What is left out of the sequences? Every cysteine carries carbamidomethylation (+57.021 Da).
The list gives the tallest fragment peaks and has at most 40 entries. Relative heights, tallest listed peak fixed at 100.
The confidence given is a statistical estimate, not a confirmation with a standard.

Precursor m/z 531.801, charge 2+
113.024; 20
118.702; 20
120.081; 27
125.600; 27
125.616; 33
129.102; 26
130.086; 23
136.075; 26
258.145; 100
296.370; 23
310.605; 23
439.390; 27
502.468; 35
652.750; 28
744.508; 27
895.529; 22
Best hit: KEVVQNFAK
Match probability: 45%
Assignments:
113.024; 20 (none)
118.702; 20 (none)
120.081; 27 (imm(F))
125.600; 27 (none)
125.616; 33 (none)
129.102; 26 (y1-H2O)
130.086; 23 (y1-NH3)
136.075; 26 (none)
258.145; 100 (b2)
296.370; 23 (none)
310.605; 23 (none)
439.390; 27 (none)
502.468; 35 (none)
652.750; 28 (none)
744.508; 27 (none)
895.529; 22 (none)

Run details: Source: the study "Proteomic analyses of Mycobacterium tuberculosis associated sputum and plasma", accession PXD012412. The study covers Mycobacterium tuberculosis and Homo sapiens. Proteomic survey of sputum and blood plasma from people with active tuberculosis, latent tuberculosis and healthy individuals, aiming to find biomarkers that distinguish infection outcomes. Conditions of this sample: extract: FASP tryptic digest. The peptides come from proteins digested with trypsin. How were the spectra acquired? On Q Exactive, using HCD.